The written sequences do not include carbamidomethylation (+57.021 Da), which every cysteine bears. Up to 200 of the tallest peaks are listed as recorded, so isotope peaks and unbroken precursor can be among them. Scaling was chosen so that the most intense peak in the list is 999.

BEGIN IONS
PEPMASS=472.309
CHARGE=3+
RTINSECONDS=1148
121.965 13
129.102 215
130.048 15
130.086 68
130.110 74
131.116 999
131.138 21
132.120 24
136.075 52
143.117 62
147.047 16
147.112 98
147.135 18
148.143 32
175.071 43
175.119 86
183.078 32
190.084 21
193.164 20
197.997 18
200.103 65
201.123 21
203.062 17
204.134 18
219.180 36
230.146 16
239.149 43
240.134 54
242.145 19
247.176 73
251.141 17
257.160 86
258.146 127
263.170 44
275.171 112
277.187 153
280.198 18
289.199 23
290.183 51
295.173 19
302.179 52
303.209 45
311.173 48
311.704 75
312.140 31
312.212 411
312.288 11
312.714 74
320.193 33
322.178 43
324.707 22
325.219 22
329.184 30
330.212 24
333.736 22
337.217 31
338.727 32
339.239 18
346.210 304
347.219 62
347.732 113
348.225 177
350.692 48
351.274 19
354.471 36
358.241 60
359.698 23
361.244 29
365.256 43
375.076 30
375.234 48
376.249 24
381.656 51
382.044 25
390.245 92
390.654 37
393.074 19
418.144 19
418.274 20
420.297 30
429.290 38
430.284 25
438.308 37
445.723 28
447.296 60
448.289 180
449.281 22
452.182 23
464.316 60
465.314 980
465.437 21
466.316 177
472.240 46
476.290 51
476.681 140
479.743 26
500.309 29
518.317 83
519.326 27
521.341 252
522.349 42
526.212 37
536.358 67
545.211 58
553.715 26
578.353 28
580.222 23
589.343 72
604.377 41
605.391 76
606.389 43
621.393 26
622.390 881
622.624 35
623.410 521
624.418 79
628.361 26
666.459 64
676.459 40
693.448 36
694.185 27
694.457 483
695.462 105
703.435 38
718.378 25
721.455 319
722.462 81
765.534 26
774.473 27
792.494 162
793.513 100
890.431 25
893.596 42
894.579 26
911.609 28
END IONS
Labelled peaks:
m/z 175.119: y1
m/z 694.457: y5
m/z 347.732: y5^2
m/z 793.513: y6
m/z 242.145: b2
m/z 622.390: b6
m/z 721.455: b7
m/z 604.377: b6-18
m/z 703.435: b7-18
m/z 695.462: y5 13C
m/z 722.462: b7 13C
Suggested sequence: IQGLIPVLLRHR
Estimated confidence: 35%
Other contenders: something else (65%)
Observed mass: 1413.905 Da

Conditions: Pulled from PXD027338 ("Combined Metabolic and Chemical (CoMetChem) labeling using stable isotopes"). The sample was obtained from Mus musculus. The sample: strain: RAW 264.7; material: histones from macrophage cell nuclei; extract: acid extraction, chemical acetylation with 13C4,D6-acetic anhydride, tryptic digest; method: nano-LC-MS/MS, Orbitrap, DDA with inclusion list. The peptides result from digestion with trypsin. The peptide ions were fragmented by HCD.